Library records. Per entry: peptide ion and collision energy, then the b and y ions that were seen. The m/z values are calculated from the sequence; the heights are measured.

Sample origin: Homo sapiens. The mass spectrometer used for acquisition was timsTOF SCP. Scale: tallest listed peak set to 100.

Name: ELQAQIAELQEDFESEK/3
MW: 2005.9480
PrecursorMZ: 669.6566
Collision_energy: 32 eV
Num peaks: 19
363.1874 60 y3
371.1925 51 b3
442.1876 69 y7^2
442.2296 47 b4
492.2300 68 y4
506.2169 57 y8^2
570.2882 100 b5
639.2985 52 y5
662.7988 51 y11^2
683.3723 22 b6
719.3408 16 y12^2
754.3254 51 y6
754.4094 64 b7
883.3680 63 y7
883.4520 39 b8
996.5360 43 b9
1011.4266 49 y8
1124.5106 34 y9
1253.5532 42 y10

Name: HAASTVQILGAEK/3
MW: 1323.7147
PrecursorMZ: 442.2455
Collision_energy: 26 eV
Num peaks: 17
202.6106 2 y4^2
209.1033 23 b2
259.1526 2 y5^2
276.1554 32 y2
280.1404 43 b3
315.6947 31 y6^2
347.1925 40 y3
348.1772 17 b7^2
367.1725 23 b4
404.2140 100 y4
468.2201 53 b5
517.2980 50 y5
567.2885 51 b6
630.3821 53 y6
695.3471 24 b7
758.4407 16 y7
808.4312 15 b8

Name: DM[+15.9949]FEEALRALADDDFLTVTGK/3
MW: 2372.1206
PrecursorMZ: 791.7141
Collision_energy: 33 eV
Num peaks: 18
263.0696 38 b2
305.1819 89 y3
410.1380 51 b3
504.7264 100 b8^2
540.2449 80 b9^2
596.7870 37 b10^2
632.3055 94 b11^2
739.2603 45 b6
747.3325 79 b13^2
761.3990 50 y14^2
804.8459 63 b14^2
817.9410 46 y15^2
852.3444 43 b7
917.9809 72 y17^2
982.5022 55 y18^2
1056.0364 61 y19^2
1181.5685 50 y11
1263.6038 40 b11

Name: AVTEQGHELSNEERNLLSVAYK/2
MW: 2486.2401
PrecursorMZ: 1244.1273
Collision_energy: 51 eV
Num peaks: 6
381.2133 100 y3
480.2816 86 y4
567.3137 66 y5
852.3846 51 b8
965.4687 24 b9
1435.7540 54 y12

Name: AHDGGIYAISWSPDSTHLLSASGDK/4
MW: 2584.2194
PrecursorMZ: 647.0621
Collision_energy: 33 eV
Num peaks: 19
319.1612 39 y3
324.1302 60 b3
393.1825 72 b8^2
477.2303 22 y5
551.2573 31 b6
558.2882 46 y11^2
564.2624 22 y6
664.3281 55 y13^2
677.3464 42 y7
707.8441 52 y14^2
714.3206 40 b7
785.3577 94 b8
800.8837 52 y15^2
844.3997 100 y16^2
898.4418 32 b9
927.4894 13 y9
985.4738 32 b10
1171.5531 51 b11
1355.6378 5 b13

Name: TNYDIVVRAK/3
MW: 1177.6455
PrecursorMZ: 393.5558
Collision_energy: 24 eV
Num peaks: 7
343.2396 100 y6^2
374.2510 47 y3
473.3195 76 y4
482.2847 90 y8^2
572.3879 46 y5
685.4719 58 y6
800.4988 37 y7

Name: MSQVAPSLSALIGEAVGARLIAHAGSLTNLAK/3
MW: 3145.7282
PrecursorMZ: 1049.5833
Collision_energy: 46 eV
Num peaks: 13
347.1384 84 b3
446.2068 57 b4
517.2439 79 b5
541.8013 7 y11^2
701.3287 44 b7
814.4128 34 b8
874.4993 36 y9
972.4819 96 b10
975.0500 60 y20^2
1082.5953 20 y11
1085.5659 100 b11
1315.7531 20 y27^2
1400.8058 38 y29^2

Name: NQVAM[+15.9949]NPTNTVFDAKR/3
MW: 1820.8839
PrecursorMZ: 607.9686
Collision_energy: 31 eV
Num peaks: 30
243.1088 56 b2
303.2139 28 y2
318.6768 34 y5^2
342.1772 59 b3
368.2110 32 y6^2
374.2510 49 y3
413.2143 40 b4
418.7349 62 y7^2
475.7563 60 y8^2
489.2780 38 y4
526.2802 9 y9^2
560.2497 30 b5
574.8066 57 y10^2
631.8280 43 y11^2
636.3464 90 y5
674.2927 30 b6
705.3457 44 y12^2
735.4148 48 y6
740.8643 100 y13^2
771.3454 29 b7
790.3985 25 y14^2
824.3934 18 b15^2
836.4625 37 y7
950.5054 67 y8
986.4360 18 b9
1051.5531 29 y9
1087.4836 19 b10
1148.6058 33 y10
1186.5521 7 b11
1579.7897 4 y14

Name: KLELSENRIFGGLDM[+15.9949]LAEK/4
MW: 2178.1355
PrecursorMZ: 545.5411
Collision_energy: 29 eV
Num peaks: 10
242.1863 76 b2
347.1925 89 y3
371.2289 91 b3
418.2151 54 y7^2
460.2766 100 y4
485.7694 98 b8^2
542.3115 84 b9^2
607.3120 37 y5
722.3389 73 y6
786.9227 87 b14^2

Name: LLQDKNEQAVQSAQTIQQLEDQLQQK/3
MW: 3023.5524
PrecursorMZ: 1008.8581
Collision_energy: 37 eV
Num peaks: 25
275.1714 58 y2
403.2299 100 y3
470.2609 83 b4
516.3140 28 y4
565.2960 45 y9^2
570.3064 44 b10^2
629.3253 44 y10^2
634.3357 71 b11^2
677.8517 40 b12^2
685.8674 21 y11^2
712.3988 52 b6
759.3995 58 y6
777.3995 36 b14^2
827.9234 69 b15^2
879.4551 5 y15^2
884.4654 45 b16^2
888.4421 43 y7
948.4947 34 b17^2
993.0186 60 y17^2
1001.5262 26 y8
1012.5240 38 b18^2
1040.5371 33 b9
1069.0660 60 b19^2
1139.6055 25 b10
1370.7274 6 y11